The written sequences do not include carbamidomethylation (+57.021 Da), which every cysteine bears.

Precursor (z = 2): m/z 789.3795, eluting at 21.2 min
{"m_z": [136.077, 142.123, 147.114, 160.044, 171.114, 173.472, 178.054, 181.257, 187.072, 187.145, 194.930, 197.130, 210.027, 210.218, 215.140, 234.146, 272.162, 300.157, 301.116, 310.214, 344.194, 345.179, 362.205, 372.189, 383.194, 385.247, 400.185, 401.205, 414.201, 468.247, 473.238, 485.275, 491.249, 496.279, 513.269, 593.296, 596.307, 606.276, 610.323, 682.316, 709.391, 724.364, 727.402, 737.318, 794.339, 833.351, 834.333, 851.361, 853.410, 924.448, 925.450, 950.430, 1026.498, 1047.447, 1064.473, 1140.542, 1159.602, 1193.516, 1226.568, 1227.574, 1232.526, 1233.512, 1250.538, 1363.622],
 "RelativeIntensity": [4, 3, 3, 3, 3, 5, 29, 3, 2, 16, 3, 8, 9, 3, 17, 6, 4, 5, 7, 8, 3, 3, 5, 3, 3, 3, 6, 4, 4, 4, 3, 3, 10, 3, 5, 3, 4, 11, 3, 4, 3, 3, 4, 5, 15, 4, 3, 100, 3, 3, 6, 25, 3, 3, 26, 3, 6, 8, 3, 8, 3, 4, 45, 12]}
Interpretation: LTIGENVGGMDEQSK (near certain, 99%)
PTMs: none; Molecular formula: C64H108N18O26S; Mass error: +2.6 ppm; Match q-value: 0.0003; Measured neutral mass: 1576.744 Da; Specificity: one end was not made by the enzyme; Order not fixed by the main ion series: L1-T2
Ions assigned: 851.361 -> y(8) | 1250.538 -> y(12) | 1064.473 -> y(10) | 950.430 -> y(9) | 215.140 -> b(2) | 187.145 -> a(2) | 794.339 -> y(7) | 1363.622 -> y(13) | 606.276 -> y(5) | 491.249 -> y(4) | 310.214 -> b(3)-H2O | 1193.516 -> y(11) | 197.130 -> b(2)-H2O | 301.116 -> internal GEN | 234.146 -> y(2) | 400.185 -> internal GENV | 362.205 -> y(3) | 300.157 -> internal IGE | 737.318 -> y(6) | 414.201 -> internal IGEN | 401.205 -> internal TIGE | 727.402 -> b(7) | 1233.512 -> y(12)-NH3 | 682.316 -> y(13)++ | 272.162 -> internal TIG | 833.351 -> y(8)-H2O | 345.179 -> y(3)-NH3 | 709.391 -> b(7)-H2O | 147.114 -> y(1) | 473.238 -> y(4)-H2O | 344.194 -> y(3)-H2O | 171.114 -> internal IG | 385.247 -> b(4) | 610.323 -> b(6)-H2O | 1232.526 -> y(12)-H2O | 834.333 -> y(8)-NH3 | 1047.447 -> y(10)-NH3 | 496.279 -> b(5)-H2O | 187.072 -> internal GE

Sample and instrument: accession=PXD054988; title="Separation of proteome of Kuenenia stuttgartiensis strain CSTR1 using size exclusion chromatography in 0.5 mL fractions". Material from Candidatus Kuenenia stuttgartensis was analysed. Sample details: run type: fraction series; strain: CSTR1; material: cell extract; extract: size exclusion fraction F4 (0.5 mL); fraction: F4. Digestion enzyme: trypsin. Instrument: Orbitrap Fusion (fragmentation by HCD).